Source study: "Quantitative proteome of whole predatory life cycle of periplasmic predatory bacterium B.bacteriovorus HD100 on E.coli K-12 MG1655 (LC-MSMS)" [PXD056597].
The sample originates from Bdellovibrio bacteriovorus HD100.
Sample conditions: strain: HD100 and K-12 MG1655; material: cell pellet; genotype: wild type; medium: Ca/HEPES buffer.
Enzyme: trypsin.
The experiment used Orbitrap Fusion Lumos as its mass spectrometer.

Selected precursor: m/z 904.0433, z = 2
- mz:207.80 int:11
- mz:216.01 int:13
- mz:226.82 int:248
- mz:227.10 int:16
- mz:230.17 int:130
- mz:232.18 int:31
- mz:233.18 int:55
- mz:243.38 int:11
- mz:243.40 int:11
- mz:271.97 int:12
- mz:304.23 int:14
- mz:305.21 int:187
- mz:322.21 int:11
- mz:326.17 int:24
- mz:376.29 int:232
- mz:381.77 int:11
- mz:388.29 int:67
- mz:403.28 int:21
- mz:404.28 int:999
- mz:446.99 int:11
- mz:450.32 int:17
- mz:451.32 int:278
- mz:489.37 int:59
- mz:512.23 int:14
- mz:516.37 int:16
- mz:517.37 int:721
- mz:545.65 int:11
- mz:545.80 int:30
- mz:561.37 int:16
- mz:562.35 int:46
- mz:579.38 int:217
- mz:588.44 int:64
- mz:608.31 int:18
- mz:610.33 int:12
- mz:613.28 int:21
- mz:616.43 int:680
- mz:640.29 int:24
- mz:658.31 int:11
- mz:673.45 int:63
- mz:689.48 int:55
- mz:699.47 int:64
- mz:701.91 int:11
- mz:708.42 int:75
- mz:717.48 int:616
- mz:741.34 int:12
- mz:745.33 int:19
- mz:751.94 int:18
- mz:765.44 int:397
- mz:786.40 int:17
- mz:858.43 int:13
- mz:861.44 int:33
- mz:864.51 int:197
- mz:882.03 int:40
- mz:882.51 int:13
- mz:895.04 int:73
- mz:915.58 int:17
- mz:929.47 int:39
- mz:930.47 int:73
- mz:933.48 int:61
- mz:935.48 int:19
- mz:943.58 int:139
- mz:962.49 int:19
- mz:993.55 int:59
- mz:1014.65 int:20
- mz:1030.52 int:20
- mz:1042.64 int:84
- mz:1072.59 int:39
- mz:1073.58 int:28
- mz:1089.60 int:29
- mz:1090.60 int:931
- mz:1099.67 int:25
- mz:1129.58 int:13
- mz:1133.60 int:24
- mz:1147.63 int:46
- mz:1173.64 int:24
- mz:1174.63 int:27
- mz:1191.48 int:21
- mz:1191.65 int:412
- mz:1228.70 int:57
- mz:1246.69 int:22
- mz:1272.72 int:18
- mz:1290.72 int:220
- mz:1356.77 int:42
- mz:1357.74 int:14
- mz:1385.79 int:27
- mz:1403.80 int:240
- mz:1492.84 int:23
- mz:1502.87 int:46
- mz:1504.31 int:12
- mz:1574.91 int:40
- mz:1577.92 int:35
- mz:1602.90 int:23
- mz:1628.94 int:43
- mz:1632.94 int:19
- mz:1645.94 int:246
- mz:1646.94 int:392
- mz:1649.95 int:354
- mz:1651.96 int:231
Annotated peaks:
451.32 → y1
579.38 → y2
708.42 → y3
765.44 → y4
864.51 → y5
993.55 → y6
1090.60 → y7
545.80 → y7²⁺
1191.65 → y8
1290.72 → y9
1403.80 → y10
404.28 → b1
517.37 → b2
616.43 → b3
717.48 → b4
943.58 → b6
1042.64 → b7
1099.67 → b8
1228.70 → b9
1356.77 → b10
561.37 → y2-H2O
562.35 → y2-NH3
1072.59 → y7-H2O
1073.58 → y7-NH3
1173.64 → y8-H2O
1174.63 → y8-NH3
1272.72 → y9-H2O
1385.79 → y10-H2O
699.47 → b4-H2O
376.29 → a1
489.37 → a2
588.44 → a3
689.48 → a4
915.58 → a6
1014.65 → a7
895.04 → prec-H2O²⁺
227.10 → PE internal
326.17 → PEV internal
512.23 → PEVGE internal
640.29 → PEVGEQ internal
305.21 → whole tag
Rank 1: (tmtpro)-VIVTPEVGEQK(tmtpro) (0.99)
Precursor error: -1.5 ppm
Backbone bonds with an ion: 10 of 10
Precursor neutral mass: 1806.072 Da